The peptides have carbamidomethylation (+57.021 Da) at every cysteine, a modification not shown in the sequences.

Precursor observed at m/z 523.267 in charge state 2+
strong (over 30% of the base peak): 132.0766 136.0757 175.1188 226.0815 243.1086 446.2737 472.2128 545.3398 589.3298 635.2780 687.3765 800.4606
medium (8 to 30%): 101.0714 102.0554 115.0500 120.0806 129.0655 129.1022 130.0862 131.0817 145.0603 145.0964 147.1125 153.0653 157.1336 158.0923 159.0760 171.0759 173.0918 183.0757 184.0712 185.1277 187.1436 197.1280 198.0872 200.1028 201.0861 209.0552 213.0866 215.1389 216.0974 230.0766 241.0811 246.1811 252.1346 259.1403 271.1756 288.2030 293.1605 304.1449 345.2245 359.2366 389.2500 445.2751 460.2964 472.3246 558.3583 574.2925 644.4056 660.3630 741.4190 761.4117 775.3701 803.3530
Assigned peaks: y(1) = 175.1188 | y(5) = 545.3398 | y(4) = 446.2737 | y(3) = 389.2500 | y(1)-NH3 = 158.0923 | a(2) = 145.0603 | y(2)-NH3 = 259.1403 | y(7)-NH3 = 741.4190 | y(6) = 644.4056
Candidates:
1. N[Deamidated]GDNVVGLTR, high, 95%
Formula: C42H72N14O17 | Theoretical neutral mass: 1044.5200 Da | Protein: Uncharacterized protein (PTTT1_LOCUS1593, A0A8J9X031) | Position in protein: 65-74 | Neutral mass: 1044.519 Da

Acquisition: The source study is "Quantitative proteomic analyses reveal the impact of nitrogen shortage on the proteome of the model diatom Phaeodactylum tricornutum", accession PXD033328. Taxon: Phaeodactylum tricornutum. The sample: strain: Pt1 CCMP2561; material: cells; time: 7 days. Protease: trypsin. These are HCD spectra acquired on Q Exactive HF.